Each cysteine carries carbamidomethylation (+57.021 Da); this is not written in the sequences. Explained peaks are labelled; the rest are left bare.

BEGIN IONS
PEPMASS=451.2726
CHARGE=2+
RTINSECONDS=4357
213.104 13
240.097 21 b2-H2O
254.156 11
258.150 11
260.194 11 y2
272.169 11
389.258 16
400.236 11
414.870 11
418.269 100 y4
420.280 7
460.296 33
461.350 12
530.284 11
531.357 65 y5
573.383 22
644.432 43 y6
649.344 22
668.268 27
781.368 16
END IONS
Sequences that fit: {"EQILSALK": "99%"}
Theoretical neutral mass: 900.5280 Da; Precursor error: +2.9 ppm; Cleavages seen: 4 of 7; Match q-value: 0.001; Measured neutral mass: 900.531 Da; Stretches of unproven order: E1-Q2, S5-A6, L7-K8

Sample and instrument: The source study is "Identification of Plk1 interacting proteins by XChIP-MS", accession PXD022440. The analysed material came from Xenopus laevis. The sample: material: chromatin immunoprecipitate from sperm nuclei replicated in egg extract; extract: formaldehyde cross-linked chromatin immunoprecipitation, in-gel tryptic digest. The peptides come from proteins digested with trypsin. Instrument for these spectra: TripleTOF 4600.